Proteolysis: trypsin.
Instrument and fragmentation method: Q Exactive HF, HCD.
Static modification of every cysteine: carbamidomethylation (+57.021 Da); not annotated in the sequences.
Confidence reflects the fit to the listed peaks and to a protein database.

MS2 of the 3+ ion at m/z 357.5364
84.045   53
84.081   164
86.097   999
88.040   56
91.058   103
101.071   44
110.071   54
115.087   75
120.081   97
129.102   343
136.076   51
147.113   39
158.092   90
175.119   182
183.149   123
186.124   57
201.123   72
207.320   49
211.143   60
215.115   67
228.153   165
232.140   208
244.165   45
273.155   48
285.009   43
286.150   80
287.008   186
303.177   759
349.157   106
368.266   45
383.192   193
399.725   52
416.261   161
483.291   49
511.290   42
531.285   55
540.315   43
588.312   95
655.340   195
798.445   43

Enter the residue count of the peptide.
Number of residues: 11.

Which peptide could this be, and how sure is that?
SGKPIGDIAGR (99%)

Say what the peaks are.
84.081 immonium K-NH3, 86.097 immonium L/I, 88.040 immonium D, 158.092 y1-NH3, 175.119 y1, 183.149 internal PI-CO, 186.124 internal GK, 211.143 internal PI, 215.115 y2-NH3, 232.140 y2, 273.155 b3, 286.150 y3-NH3, 303.177 y3, 383.192 internal PIGD, 399.725 y8^2, 416.261 y4, 483.291 b5, 531.285 y5, 540.315 b6, 588.312 y6, 655.340 b7, 798.445 y8

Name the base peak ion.
The annotation at m/z 86.097 is immonium L/I, which stands for the immonium ion of leucine or isoleucine.

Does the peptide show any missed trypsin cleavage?
No, none.

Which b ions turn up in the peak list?
b3, b5, b6 and b7.

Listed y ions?
y1, y2, y3, y4, y5, y6 and y8.